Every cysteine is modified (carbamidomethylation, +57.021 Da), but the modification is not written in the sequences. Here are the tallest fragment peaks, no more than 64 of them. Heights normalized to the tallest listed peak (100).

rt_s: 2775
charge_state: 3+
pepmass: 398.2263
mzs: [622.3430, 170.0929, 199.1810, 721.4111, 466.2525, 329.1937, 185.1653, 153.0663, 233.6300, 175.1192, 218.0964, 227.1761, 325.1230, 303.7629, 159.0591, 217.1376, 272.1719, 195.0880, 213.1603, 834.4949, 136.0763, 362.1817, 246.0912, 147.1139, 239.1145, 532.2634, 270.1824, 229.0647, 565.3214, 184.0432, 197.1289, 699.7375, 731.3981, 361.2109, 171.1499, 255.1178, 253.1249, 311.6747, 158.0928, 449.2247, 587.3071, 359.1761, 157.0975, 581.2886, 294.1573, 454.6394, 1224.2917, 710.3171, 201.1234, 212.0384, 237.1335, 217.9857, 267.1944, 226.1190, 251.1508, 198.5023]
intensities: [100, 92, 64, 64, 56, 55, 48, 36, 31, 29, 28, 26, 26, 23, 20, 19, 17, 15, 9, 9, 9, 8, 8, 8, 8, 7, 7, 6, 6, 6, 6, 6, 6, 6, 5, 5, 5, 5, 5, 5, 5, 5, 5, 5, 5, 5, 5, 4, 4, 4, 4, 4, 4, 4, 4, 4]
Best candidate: NMLLVGVHGPR, probability 99%
PTMs: none | Precursor mass error: +2.0 ppm | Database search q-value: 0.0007 | Species: Equus caballus | Cleavage: one end was not made by the enzyme | Stretches of unproven order: N1-M2
Fragment assignments: 175.1192 (y1), 272.1719 (y2), 329.1937 (y3), 466.2525 (y4), 233.6300 (y4(2+)), 565.3214 (y5), 622.3430 (y6), 311.6747 (y6(2+)), 721.4111 (y7), 361.2109 (y7(2+)), 834.4949 (y8), 246.0912 (b2), 359.1761 (b3), 158.0928 (y1-17), 449.2247 (y4-17), 229.0647 (b2-17), 218.0964 (a2), 157.0975 (int. VG), 185.1653 (int. LV-28), 195.0880 (int. HG), 199.1810 (int. LL-28), 213.1603 (int. LV), 227.1761 (int. LL), 237.1335 (int. VH), 270.1824 (int. LVG), 294.1573 (int. GVH)

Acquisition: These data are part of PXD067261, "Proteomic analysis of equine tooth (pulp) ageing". Sample source (organism): Equus caballus. Conditions of this sample: material: dental pulp of cheek tooth; extract: guanidine hydrochloride extract. The proteins were cleaved with trypsin. Instrument = Q Exactive HF.